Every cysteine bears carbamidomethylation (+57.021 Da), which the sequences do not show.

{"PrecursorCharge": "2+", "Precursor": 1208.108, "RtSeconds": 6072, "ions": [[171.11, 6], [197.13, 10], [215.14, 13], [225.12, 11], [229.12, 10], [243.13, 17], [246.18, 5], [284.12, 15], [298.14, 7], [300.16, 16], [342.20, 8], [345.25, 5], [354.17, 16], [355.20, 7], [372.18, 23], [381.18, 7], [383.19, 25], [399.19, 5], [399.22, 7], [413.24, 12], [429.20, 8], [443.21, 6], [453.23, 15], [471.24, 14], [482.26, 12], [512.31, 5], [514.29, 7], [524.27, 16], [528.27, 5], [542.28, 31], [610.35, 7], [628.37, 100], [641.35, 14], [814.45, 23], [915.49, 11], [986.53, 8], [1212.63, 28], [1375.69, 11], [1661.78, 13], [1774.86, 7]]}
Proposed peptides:
1. EIEVAVLGNDYPEATWPGEVVK - confident, 99%
PTMs: none; Molecular formula: C110H167N25O36; Explained intensity: 91%; Species: Staphylococcus aureus
Peak annotations:
171.11: int. VA
215.14: a2
225.12: b2-H2O
229.12: int. EV
243.13: b2
246.18: y2
284.12: int. PGE
298.14: int. PEA
300.16: int. EVA
342.20: int. IEV
345.25: y3
354.17: b3-H2O
372.18: b3
383.19: int. PGEV
399.19: int. PEAT
399.22: int. EVAV
413.24: int. IEVA
453.23: b4-H2O
471.24: b4
482.26: int. PGEVV
514.29: y5-NH3
524.27: b5-H2O
542.28: b5
610.35: y6-H2O
628.37: y6
641.35: b6
814.45: y7
915.49: y8
986.53: y9
1212.63: y11
1375.69: y12
1661.78: y15
1774.86: y16

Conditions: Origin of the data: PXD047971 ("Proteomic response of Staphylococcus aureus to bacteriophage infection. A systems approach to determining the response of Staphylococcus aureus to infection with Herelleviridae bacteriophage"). Taxonomy: Staphylococcus aureus. The sample: strain: SA191REV (sequence type 239); material: cells; medium: LB. enzyme=trypsin. Run on Q Exactive HF.